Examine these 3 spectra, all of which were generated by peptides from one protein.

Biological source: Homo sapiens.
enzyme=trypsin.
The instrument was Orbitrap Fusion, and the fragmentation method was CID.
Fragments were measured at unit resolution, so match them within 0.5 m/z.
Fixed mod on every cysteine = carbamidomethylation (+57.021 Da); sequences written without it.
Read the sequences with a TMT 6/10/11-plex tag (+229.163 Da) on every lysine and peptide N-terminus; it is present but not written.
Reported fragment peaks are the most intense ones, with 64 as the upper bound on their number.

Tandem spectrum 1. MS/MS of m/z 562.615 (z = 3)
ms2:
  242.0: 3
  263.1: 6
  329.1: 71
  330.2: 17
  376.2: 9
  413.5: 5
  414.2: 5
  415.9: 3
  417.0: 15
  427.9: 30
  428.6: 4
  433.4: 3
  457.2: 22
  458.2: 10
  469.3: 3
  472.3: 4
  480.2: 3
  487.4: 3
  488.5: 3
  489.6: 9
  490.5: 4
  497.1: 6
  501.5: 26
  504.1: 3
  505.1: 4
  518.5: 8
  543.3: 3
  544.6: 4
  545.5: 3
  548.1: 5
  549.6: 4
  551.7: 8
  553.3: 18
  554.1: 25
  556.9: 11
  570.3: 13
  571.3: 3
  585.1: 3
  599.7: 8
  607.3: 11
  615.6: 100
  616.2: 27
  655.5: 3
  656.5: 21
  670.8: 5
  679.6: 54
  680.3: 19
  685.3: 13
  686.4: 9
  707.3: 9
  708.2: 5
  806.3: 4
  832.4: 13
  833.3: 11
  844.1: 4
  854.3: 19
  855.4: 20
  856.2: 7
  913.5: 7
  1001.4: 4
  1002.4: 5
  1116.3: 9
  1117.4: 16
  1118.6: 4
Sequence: CYPGFFDLQPGR 0.99
Peak assignments: 329.1 is y(3), 457.2 is y(4), 570.3 is y(5), 685.3 is y(6), 832.4 is y(7), 417.0 is y(7)^2+, 553.3 is b(2), 707.3 is b(4), 854.3 is b(5), 427.9 is b(5)^2+, 1001.4 is b(6), 501.5 is b(6)^2+, 1116.3 is b(7), 615.6 is b(8)^2+, 679.6 is b(9)^2+, 556.9 is precursor-H2O^3+, 571.3 is y(5) isotope, 708.2 is b(4) isotope

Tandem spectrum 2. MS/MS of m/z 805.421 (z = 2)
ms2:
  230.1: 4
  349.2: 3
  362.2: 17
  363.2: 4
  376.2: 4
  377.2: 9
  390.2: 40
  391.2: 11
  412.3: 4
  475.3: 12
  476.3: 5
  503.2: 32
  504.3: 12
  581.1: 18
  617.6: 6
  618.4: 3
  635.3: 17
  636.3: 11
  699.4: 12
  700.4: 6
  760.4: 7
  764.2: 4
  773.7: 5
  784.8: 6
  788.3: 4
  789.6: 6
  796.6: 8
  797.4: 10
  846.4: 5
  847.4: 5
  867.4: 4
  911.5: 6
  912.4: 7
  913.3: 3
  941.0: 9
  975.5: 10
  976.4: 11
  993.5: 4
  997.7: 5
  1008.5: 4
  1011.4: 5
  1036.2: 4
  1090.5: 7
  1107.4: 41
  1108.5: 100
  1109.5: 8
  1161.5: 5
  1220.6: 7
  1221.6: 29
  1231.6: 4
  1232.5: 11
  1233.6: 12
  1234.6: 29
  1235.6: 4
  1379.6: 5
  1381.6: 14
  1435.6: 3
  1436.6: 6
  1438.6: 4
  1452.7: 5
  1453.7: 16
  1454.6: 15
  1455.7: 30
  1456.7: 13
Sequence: CLPVFENAAFGR 0.99
Peak assignments: 635.3 is y(6), 764.2 is y(7), 911.5 is y(8), 1107.4 is y(10), 1220.6 is y(11), 390.2 is b(1), 503.2 is b(2), 699.4 is b(4), 846.4 is b(5), 975.5 is b(6), 1231.6 is b(9), 1435.6 is b(11), 993.5 is y(9)-NH3, 1090.5 is y(10)-NH3, 362.2 is a(1), 475.3 is a(2), 797.4 is precursor-NH3^2+, 391.2 is b(1) isotope, 700.4 is b(4) isotope

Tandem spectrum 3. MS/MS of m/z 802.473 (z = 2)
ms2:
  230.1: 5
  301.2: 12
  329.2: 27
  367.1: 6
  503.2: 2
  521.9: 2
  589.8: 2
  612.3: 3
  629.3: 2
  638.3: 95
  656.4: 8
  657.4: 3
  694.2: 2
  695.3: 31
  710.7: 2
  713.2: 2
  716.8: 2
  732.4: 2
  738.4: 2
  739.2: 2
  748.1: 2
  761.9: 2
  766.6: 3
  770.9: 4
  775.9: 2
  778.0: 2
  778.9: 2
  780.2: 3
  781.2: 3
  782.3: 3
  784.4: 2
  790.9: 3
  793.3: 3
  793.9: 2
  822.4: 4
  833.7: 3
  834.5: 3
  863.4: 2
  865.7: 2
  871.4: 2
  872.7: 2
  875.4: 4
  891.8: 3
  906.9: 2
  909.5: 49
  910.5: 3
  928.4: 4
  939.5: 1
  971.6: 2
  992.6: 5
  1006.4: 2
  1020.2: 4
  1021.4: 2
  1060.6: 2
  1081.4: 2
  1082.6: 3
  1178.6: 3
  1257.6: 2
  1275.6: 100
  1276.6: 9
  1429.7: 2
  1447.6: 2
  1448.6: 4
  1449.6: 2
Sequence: VPPGDSPLPVQLR 0.99
Peak assignments: 612.3 is y(5), 822.4 is y(7), 909.5 is y(8), 1178.6 is y(11), 589.8 is y(11)^2+, 1275.6 is y(12), 638.3 is y(12)^2+, 329.2 is b(1), 695.3 is b(5), 782.3 is b(6), 992.6 is b(8), 1257.6 is y(12)-H2O, 301.2 is a(1), 910.5 is y(8) isotope, 1276.6 is y(12) isotope

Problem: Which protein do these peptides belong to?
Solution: Laminin subunit gamma-3 (LAMC3, Q9Y6N6).